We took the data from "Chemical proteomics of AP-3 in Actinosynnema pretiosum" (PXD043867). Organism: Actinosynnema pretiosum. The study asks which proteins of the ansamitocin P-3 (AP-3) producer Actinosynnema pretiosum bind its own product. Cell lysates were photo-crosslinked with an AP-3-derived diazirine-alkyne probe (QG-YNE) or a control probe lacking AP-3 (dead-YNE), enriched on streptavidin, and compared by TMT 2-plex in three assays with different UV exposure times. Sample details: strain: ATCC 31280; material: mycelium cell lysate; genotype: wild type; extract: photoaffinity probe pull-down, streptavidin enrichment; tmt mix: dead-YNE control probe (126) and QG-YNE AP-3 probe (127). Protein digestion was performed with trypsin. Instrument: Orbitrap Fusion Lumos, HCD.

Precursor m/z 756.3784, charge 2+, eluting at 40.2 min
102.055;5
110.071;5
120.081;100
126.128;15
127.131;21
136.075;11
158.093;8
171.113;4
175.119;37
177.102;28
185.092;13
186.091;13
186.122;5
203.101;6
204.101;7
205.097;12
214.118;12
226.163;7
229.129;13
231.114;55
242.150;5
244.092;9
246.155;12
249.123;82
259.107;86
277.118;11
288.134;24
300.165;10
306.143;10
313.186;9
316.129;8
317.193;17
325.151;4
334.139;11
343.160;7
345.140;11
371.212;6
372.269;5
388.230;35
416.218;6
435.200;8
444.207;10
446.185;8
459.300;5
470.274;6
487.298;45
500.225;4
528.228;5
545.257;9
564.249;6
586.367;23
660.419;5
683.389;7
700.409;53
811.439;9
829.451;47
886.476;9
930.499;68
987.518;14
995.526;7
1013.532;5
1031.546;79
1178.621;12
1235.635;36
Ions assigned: {"175.12": "y1 +R", "246.16": "y2 +A", "317.19": "y3 +A", "388.23": "y4 +A", "487.30": "y5 +V", "586.37": "y6 +V", "700.41": "y7 +N", "829.45": "y8 +E", "930.50": "y9 +T", "1031.55": "y10 +T", "1178.62": "y11 +F", "1235.64": "y12 +G", "277.12": "b2 +EF", "334.14": "b3 +G", "158.09": "y1-NH3", "229.13": "y2-NH3", "300.17": "y3-NH3", "470.27": "y5-NH3", "811.44": "y8-H2O", "1013.53": "y10-H2O", "259.11": "b2-H2O", "316.13": "b3-H2O", "564.25": "b5-H2O", "102.06": "a1", "249.12": "a2", "306.14": "a3", "171.11": "internal-VA", "177.10": "internal-FG-CO", "185.09": "internal-TT-H2O", "186.12": "internal-NV-CO", "203.10": "internal-TT", "205.10": "internal-FG", "214.12": "internal-NV", "242.15": "internal-VAA", "244.09": "internal-EN", "313.19": "internal-NVV", "325.15": "internal-ENV-H2O", "343.16": "internal-ENV", "345.14": "internal-TEN", "444.21": "internal-TENV", "446.19": "internal-TTEN", "120.08": "immonium F"}
Peptide: EFGFTTENVVAAAR [99%]
Modified residues: none
Chemical formula: C67H102N18O22
Monoisotopic mass: 1510.7416 Da
Matched intensity: 80%
Bonds covered: 12 of 13
From protein: Transketolase (KCV87_29525, A0AA45R7L6)
Neutral mass: 1510.742 Da